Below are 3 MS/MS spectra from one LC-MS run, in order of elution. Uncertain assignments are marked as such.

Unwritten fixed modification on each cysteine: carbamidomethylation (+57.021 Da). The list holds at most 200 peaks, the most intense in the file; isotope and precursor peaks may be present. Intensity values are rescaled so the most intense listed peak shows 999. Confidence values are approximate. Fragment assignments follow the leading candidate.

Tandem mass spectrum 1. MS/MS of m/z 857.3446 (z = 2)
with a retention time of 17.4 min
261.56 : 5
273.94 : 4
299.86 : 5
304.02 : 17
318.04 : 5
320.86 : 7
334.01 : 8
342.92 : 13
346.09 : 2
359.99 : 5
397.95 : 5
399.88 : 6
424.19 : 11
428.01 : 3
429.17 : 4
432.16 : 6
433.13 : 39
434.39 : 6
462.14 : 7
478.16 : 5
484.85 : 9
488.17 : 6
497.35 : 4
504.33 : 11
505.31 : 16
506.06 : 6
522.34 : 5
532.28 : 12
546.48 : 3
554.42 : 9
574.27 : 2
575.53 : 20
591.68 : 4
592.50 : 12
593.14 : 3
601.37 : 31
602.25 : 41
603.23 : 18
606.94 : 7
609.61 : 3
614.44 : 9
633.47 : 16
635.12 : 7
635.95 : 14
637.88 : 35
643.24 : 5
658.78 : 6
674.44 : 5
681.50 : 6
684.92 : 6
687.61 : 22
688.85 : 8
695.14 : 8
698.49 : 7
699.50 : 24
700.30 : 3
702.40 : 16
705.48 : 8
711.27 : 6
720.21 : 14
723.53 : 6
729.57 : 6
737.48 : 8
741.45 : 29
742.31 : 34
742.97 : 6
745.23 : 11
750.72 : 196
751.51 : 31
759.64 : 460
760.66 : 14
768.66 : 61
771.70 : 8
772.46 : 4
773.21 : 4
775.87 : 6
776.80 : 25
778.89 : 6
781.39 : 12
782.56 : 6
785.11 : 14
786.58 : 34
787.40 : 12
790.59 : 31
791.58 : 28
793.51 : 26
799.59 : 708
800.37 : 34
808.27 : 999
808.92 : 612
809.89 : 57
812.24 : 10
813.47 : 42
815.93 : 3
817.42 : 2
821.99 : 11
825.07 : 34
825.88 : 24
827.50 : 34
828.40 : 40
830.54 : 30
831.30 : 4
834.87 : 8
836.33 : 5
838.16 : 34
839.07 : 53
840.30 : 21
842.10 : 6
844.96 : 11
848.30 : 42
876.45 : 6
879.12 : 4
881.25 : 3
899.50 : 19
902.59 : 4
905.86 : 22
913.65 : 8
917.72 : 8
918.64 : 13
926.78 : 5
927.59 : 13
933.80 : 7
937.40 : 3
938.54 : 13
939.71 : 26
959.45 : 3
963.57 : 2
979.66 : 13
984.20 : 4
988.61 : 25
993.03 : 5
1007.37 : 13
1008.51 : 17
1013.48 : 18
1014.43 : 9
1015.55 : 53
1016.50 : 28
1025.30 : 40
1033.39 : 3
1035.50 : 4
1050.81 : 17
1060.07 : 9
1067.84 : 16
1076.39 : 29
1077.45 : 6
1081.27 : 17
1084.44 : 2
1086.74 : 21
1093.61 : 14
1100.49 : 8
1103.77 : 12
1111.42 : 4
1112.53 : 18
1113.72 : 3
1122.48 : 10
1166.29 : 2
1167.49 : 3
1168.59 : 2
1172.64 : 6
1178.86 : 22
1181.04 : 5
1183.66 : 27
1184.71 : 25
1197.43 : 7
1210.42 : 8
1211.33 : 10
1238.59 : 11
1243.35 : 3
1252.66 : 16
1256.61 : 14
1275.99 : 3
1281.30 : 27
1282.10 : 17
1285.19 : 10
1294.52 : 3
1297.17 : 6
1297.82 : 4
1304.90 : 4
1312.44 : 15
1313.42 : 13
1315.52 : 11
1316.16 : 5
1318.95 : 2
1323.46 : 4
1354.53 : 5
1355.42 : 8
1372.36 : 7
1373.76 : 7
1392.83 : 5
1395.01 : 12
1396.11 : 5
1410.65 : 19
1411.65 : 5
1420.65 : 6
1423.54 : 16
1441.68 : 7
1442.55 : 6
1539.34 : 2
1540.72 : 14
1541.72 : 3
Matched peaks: y3 +EER = 433.13, y5 +S(ph)V = 699.50, y6 +K = 827.50, y11++ = 750.72, y12++ +A = 786.58, b7 = 759.64, b9 +QK = 1015.55, y5-H3PO4 = 601.37, y10-H3PO4++ = 637.88, b7-H2O = 741.45, b7-NH3 = 742.31, b11-H3PO4 = 1183.66, prec-H3PO4++ = 808.27, y5 isotope = 700.30, b7 isotope = 760.66, b9 isotope = 1016.50, b11-H3PO4 isotope = 1184.71
Rank 1: AAAQYSS(ph)QKS(ph)VEER
Confidence: uncertain
Could also be: AAAQY(ph)SSQKS(ph)VEER - outside chance; AAAQYS(ph)SQKS(ph)VEER - outside chance
The fragments leave the site open.
Protein's organism: Mus musculus
Precursor neutral mass: 1712.675 Da

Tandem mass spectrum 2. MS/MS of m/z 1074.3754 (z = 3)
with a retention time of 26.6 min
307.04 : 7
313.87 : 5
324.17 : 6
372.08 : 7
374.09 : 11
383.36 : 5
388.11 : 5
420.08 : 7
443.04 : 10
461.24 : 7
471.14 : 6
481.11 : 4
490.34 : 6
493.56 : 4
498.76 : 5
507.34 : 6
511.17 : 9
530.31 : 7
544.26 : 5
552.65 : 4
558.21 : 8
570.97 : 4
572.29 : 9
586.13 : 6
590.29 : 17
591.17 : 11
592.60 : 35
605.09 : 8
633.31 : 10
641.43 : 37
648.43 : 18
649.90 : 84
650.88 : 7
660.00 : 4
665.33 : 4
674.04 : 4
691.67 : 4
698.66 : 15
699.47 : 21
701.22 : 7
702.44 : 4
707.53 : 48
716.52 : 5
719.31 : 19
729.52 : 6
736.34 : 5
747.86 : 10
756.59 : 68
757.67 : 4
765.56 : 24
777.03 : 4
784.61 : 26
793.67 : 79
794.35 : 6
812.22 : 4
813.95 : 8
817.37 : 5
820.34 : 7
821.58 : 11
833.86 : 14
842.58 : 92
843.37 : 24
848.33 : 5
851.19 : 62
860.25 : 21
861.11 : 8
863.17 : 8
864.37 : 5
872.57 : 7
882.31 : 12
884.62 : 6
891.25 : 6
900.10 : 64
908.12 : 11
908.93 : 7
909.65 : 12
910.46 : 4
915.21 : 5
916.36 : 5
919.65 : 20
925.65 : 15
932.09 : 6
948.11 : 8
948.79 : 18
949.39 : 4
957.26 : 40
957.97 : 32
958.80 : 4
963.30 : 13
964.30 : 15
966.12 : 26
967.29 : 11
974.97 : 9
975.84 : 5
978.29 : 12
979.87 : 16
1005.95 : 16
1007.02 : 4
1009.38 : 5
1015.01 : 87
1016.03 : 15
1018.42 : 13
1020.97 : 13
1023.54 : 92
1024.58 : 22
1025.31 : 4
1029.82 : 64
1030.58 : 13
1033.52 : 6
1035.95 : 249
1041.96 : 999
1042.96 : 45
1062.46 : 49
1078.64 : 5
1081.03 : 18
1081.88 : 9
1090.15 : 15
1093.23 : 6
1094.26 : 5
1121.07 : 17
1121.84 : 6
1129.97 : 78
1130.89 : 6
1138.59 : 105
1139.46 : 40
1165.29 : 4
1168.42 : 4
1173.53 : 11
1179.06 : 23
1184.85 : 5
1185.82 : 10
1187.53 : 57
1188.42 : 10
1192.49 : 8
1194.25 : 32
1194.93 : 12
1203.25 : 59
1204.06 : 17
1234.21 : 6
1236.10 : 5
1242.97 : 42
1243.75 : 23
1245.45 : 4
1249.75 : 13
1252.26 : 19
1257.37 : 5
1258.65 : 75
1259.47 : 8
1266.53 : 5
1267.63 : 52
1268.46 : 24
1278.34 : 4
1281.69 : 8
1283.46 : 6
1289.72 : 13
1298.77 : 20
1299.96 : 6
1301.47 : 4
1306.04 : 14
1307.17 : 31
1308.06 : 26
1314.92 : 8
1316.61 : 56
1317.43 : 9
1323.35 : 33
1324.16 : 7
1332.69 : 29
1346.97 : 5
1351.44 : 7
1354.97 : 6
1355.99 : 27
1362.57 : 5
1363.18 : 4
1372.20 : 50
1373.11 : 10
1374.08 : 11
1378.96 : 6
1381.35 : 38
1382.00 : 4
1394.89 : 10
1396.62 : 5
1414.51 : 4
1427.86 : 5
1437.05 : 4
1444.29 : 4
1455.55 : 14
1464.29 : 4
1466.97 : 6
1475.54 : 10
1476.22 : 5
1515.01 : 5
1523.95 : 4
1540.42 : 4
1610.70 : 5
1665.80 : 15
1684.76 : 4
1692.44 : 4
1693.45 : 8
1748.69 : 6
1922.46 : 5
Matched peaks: y10++ = 641.43, y12++ +DD = 756.59, y14++ +GD = 842.58, y15++ +D = 900.10, y16++ +D = 957.26, y17++ +D = 1015.01, y19++ +DD = 1129.97, y20++ +D = 1187.53, y22++ +EE = 1316.61, y23++ +E = 1381.35, b23++ = 1355.99, y10-H3PO4++ = 592.60, y11-H3PO4 = 1298.77, y11-H3PO4++ = 649.90, y12-H3PO4++ = 707.53, y14-H3PO4++ = 793.67, y15-H3PO4++ = 851.19, y17-H3PO4++ = 966.12, y18-H3PO4++ = 1023.54, y20-H3PO4++ = 1138.59, y21-H3PO4++ = 1203.25, y21-H2O++ = 1242.97, y22-H3PO4++ = 1267.63, b23-H3PO4++ = 1307.17, prec-H3PO4+++ = 1041.96, y11-H3PO4 isotope = 1299.96
Rank 1: (pyro)-QGYEEEEDDDDDDGDDDS(ph)TEHVHQAHR
Confidence: favoured
Could also be: (pyro)-QGYEEEEDDDDDDGDDDST(ph)EHVHQAHR - outside chance
The fragments leave the site open.
Protein's organism: Mus musculus
Precursor neutral mass: 3220.104 Da

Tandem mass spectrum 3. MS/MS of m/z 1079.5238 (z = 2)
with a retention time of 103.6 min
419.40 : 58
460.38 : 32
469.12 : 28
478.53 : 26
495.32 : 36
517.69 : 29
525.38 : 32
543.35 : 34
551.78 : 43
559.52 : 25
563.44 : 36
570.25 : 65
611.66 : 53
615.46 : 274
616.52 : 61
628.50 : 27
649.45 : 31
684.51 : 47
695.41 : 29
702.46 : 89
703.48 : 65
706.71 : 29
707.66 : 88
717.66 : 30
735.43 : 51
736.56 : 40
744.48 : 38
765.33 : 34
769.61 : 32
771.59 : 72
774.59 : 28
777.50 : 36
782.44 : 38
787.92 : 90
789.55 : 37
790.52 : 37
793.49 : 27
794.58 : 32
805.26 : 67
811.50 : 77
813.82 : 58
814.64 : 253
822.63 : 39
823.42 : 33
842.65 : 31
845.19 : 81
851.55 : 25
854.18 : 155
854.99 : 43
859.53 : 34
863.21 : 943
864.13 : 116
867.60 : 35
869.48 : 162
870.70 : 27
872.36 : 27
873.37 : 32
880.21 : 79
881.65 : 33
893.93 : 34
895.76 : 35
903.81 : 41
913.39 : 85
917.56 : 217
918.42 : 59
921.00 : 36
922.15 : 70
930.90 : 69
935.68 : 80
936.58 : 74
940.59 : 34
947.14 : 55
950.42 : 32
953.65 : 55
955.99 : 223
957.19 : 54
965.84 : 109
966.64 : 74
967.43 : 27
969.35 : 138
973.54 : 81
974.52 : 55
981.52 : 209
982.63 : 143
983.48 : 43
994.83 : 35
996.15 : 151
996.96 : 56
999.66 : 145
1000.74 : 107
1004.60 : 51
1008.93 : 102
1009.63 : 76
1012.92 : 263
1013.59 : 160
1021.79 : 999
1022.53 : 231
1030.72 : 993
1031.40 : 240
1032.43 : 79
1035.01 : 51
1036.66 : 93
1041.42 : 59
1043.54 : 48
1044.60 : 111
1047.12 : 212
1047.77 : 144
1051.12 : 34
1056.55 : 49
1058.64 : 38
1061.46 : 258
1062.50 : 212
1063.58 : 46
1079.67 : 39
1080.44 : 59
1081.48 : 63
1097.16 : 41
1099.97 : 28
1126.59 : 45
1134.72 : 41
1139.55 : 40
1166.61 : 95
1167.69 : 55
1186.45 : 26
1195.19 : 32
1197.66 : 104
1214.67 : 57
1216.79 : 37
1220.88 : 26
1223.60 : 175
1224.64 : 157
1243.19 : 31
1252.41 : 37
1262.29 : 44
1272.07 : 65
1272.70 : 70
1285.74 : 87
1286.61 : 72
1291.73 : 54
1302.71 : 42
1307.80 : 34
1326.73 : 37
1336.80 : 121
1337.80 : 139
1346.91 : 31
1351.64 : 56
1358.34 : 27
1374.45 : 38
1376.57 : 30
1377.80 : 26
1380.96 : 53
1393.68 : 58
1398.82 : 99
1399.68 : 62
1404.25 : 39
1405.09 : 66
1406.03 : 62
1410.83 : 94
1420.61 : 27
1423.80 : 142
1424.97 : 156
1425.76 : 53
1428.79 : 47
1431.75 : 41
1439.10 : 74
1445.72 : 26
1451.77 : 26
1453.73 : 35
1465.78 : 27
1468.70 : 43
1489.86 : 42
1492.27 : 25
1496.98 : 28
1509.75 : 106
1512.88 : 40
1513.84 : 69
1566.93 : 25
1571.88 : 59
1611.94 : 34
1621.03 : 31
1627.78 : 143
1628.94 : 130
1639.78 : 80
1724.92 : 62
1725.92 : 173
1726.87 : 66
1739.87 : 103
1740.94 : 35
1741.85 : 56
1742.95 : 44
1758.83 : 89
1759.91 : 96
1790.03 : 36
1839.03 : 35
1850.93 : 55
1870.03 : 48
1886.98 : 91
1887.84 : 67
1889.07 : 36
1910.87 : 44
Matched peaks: y3 +FPR = 419.40, y5 +PV = 615.46, y6 +S = 702.46, y7 +S = 789.55, y9 +PL = 999.66, y10 +S(ph) = 1166.61, y11 +G = 1223.60, y12 +L = 1336.80, y13 +S = 1423.80, y15 +GF = 1627.78, y15++ = 814.64, y16 +P = 1724.92, y16++ = 863.21, b8 = 735.43, b10 +SL = 935.68, b18 = 1739.87, b19 +F = 1886.98, y9-H2O = 981.52, b7-H2O = 570.25, b10-H2O = 917.56, b12-H3PO4 = 1061.46, b14-H2O = 1351.64, b16-H3PO4 = 1445.72, prec-H3PO4++ = 1030.72, y5 isotope = 616.52, b10-H2O isotope = 918.42, y9-H2O isotope = 982.63, y9 isotope = 1000.74, b12-H3PO4 isotope = 1062.50, y10 isotope = 1167.69, y11 isotope = 1224.64, y13 isotope = 1424.97, y15 isotope = 1628.94, b18 isotope = 1740.94, b19 isotope = 1887.84
Rank 1: TFGGAPGFSLGS(ph)PLSSPVFPR
Confidence: favoured
Could also be: TFGGAPGFSLGSPLS(ph)SPVFPR - outside chance; TFGGAPGFSLGSPLSS(ph)PVFPR - outside chance
The fragments leave the site open.
Protein's organism: Mus musculus
Precursor neutral mass: 2157.033 Da

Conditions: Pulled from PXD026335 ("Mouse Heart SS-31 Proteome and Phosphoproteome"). Sample organism: Mus musculus. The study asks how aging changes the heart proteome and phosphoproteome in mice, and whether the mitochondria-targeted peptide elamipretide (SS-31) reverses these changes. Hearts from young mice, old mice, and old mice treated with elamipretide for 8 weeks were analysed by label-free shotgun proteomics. Recorded for this sample: material: heart; extract: phosphopeptide enrichment (Fe-IMAC); method: LTQ Orbitrap Velos, CID ion trap MS/MS. The sample was digested using trypsin. Fragmentation mode: CID. The fragment scans are low resolution (about ±0.5 m/z).